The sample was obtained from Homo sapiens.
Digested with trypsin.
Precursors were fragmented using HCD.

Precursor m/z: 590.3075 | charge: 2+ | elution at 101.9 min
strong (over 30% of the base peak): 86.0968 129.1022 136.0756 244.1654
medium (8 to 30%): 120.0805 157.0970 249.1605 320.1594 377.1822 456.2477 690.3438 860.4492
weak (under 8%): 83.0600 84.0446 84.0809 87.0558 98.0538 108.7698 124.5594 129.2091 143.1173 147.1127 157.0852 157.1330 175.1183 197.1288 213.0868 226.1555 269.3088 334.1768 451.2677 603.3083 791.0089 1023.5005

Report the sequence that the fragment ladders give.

The precursor's neutral mass is 1178.600 Da, given m/z 590.3075 and charge 2+.

y ladder, starting at 19.018 for water plus a proton, read from the C-terminus:
y1 147.1127: +128.0949 = K
y2 244.1654: +97.0527 = P
y4 456.2477: +212.0823 = a gap that fits D + P (order open)
y5 603.3083: +147.0606 = F
y6 690.3438: +87.0355 = S
y8 860.4492: +170.1054 = a gap that fits A + V, or G + L/I (order open)
Last y ion to whole peptide (MH+): 319.16 = a gap that fits R + Y (order open)

b series, N-terminal residue first, counted from a proton (1.007):
b? 157.0970: +156.0897 = a gap that fits R, or G + V (order open)
b? 320.1594: +163.0624 = Y
b? 377.1822: +57.0228 = G

Joining the ladders at b 377.1822 and y 690.3438: 113.09 = L/I

Putting the steps together: [156.0897 Da]YGLSF[212.0823 Da]PK. This is not a full sequence. L stands for leucine or isoleucine, which have the same mass.

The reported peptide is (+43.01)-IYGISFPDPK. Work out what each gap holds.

The gap of 156.0897 is (+43.01)-I, calculated 156.090.
The gap of 212.0823 is PD, calculated 212.080.
Total: 1178.597 Da calculated, 1178.600 Da from the precursor.

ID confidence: 99%
Peak assignments:
ion	m/z
imm. K-NH3	84.0809
imm. L/I	86.0968
imm. F	120.0805
a1+	129.1022
imm. Y	136.0756
y1+	147.1127
b1+	157.0970
internal-PD	213.0868
y2-H2O+	226.1555
y2+	244.1654
b2+	320.1594
internal-YGI	334.1768
b3+	377.1822
y4+	456.2477
y5+	603.3083
y6+	690.3438
y8+	860.4492